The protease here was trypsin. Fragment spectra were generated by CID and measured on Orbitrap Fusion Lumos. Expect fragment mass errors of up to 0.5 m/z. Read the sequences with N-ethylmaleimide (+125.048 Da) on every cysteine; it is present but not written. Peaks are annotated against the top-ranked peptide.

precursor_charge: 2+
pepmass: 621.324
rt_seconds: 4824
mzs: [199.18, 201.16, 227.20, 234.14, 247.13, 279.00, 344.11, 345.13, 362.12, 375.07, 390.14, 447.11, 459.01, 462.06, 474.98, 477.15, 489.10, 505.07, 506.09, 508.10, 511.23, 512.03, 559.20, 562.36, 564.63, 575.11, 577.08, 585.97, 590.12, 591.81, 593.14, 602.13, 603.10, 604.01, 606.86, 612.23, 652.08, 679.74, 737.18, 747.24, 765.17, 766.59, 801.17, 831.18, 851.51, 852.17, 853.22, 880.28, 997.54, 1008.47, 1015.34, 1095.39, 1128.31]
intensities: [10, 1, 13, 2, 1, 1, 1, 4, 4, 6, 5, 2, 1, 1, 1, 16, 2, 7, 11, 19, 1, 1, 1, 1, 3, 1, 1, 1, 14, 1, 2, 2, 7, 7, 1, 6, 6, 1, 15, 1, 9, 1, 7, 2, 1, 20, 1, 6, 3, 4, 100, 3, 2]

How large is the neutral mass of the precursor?
1240.633 Da = 2 × (m/z − 1.00728).

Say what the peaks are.
mz,ion
199.18,a2
227.20,b2
234.14,y2
345.13,y3-NH3
390.14,b3
477.15,y4 or a4
505.07,b4
508.10,y8^2
564.63,y9^2
590.12,y5
612.23,precursor-H2O^2
652.08,b5
737.18,y6
765.17,b6
852.17,y7
853.22,y7+i
880.28,b7
1008.47,b8
1015.34,y8
1095.39,b9
1128.31,y9

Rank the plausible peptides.
LLYDFLDQSK 0.99

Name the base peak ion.
The annotation at m/z 1015.34 is y8, which stands for the last 8 residues (YDFLDQSK), charge 1+.